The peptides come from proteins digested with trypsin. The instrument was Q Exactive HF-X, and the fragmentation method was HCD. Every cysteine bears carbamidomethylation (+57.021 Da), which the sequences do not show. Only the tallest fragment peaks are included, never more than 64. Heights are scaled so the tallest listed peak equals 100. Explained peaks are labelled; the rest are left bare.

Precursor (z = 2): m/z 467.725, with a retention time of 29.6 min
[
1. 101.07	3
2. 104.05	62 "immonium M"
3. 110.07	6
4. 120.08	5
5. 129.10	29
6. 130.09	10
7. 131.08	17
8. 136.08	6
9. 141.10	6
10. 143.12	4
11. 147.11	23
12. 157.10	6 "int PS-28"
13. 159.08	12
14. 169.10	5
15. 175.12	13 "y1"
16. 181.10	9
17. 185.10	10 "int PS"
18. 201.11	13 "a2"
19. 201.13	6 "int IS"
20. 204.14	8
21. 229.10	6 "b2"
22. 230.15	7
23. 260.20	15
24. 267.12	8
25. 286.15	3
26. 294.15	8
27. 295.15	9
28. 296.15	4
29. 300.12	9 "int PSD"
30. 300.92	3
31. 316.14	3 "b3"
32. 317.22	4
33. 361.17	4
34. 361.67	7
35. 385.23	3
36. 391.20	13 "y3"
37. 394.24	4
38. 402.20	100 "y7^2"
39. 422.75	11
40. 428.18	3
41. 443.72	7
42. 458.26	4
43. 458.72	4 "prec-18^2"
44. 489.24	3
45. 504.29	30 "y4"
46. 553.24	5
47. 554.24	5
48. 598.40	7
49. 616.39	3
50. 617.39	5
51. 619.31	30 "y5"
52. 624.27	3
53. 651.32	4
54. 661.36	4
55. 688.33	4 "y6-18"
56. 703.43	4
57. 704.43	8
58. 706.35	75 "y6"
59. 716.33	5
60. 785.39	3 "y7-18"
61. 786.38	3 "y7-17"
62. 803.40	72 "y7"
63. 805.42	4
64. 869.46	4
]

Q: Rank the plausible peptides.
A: MPSDISER, almost certain